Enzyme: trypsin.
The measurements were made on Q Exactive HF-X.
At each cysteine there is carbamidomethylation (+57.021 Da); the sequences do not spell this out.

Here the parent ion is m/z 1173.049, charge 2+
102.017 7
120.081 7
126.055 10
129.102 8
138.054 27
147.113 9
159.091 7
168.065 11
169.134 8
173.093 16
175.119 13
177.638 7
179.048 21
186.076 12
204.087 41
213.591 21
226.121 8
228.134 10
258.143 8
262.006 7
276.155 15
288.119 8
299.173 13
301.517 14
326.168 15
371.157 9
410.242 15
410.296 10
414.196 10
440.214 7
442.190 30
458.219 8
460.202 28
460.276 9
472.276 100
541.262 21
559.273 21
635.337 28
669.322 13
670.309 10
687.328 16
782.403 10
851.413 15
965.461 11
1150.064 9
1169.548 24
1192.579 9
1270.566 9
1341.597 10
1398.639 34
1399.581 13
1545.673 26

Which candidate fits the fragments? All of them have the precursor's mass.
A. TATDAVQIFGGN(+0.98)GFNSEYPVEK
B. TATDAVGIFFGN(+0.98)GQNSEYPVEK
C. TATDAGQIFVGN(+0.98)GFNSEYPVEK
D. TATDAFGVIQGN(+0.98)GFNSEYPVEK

Candidate A. b and y ions matched in the spectrum: 13 for A, 9 for B, 10 for C and 10 for D.

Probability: 95%
Fragment matches:
  120.08 immonium F
  129.10 y1-18
  147.11 y1
  173.09 b2
  228.13 VQ internal
  258.14 y2-18
  276.16 y2
  288.12 ATD internal
  299.17 AVQ internal
  371.16 b4-18
  414.20 DAVQ internal
  442.19 b5-18
  460.20 b5
  472.28 y4
  541.26 b6-18
  559.27 b6
  635.34 y5
  669.32 b7-18
  670.31 b7-17
  687.33 b7
  782.40 b8-18
  851.41 y7
  965.46 y8
  1169.55 y10
  1341.60 y12
  1545.67 y14